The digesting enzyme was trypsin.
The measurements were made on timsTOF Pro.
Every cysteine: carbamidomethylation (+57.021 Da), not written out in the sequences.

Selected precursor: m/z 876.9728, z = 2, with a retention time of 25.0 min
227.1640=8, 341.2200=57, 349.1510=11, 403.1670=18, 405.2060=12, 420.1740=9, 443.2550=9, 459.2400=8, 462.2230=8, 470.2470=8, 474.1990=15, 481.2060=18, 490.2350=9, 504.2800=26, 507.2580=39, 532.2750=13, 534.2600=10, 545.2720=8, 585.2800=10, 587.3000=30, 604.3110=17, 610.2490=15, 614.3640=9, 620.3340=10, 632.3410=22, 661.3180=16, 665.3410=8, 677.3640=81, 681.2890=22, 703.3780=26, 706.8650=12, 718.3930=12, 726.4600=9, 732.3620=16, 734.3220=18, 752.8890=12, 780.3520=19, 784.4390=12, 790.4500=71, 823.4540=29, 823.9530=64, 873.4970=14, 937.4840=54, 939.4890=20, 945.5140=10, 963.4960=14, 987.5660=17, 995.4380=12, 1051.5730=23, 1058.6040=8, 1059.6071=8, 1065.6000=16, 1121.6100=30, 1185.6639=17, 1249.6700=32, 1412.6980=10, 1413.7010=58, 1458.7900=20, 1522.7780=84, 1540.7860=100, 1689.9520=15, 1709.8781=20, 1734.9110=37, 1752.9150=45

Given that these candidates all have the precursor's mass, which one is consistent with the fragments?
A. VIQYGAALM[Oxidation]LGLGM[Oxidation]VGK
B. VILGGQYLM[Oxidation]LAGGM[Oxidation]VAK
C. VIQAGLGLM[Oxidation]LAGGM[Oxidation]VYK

A, sequence VIQYGAALM[Oxidation]LGLGM[Oxidation]VGK.

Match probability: 99%
Fragment matches: b3 341.2200, internal QYG 349.1510, y5-NH3 490.2350, b4 504.2800, y5 507.2580, y6 620.3340, b6 632.3410, y7 677.3640, b7 703.3780, y14 2+ 706.8650, y8 790.4500, y9 937.4840, b9 963.4960, y11 1121.6100, y13-CH4SO 1185.6639, y13 1249.6700, y15 1540.7860